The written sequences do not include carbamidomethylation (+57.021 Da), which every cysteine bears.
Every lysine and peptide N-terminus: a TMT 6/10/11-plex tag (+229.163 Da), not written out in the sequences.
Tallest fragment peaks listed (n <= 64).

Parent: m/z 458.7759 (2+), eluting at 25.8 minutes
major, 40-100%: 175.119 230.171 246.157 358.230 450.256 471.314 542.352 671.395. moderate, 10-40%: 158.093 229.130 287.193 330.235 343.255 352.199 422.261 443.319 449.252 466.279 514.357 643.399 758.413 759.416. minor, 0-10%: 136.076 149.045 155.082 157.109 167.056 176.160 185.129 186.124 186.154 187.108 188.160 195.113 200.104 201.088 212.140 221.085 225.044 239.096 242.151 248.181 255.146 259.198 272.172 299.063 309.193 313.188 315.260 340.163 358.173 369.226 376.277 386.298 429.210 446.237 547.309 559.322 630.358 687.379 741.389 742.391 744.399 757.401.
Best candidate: GALAEAR
Confidence: very high, 99%
Mods: only the fixed ones; Calculated mass: 915.5341 Da; Precursor mass error: +3.5 ppm; Matched intensity: 63%; From protein: Vinculin (Vcl, Q64727); Location: 410-416; Organism: Mus musculus; Neutral mass: 915.537 Da
Peak assignments:
157.109  y(1)-H2O
158.093  y(1)-NH3
175.119  y(1)
185.129  internal AL
201.088  internal AE
229.130  y(2)-NH3
230.171  whole tag
246.157  y(2)
259.198  a(1)
287.193  b(1)
330.235  a(2)
358.173  y(3)-NH3
358.230  b(2)
429.210  y(4)-NH3
443.319  a(3)
446.237  y(4)
471.314  b(3)
514.357  a(4)
542.352  b(4)
559.322  y(5)
630.358  y(6)
643.399  a(5)
671.395  b(5)

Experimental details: Sample origin: Mus musculus. Sample details: material: spinal cord, Triton X-100 insoluble fraction; extract: 0.5% Triton X-100 insoluble fraction. The enzyme used for digestion was trypsin. These spectra were measured on Orbitrap Fusion Lumos.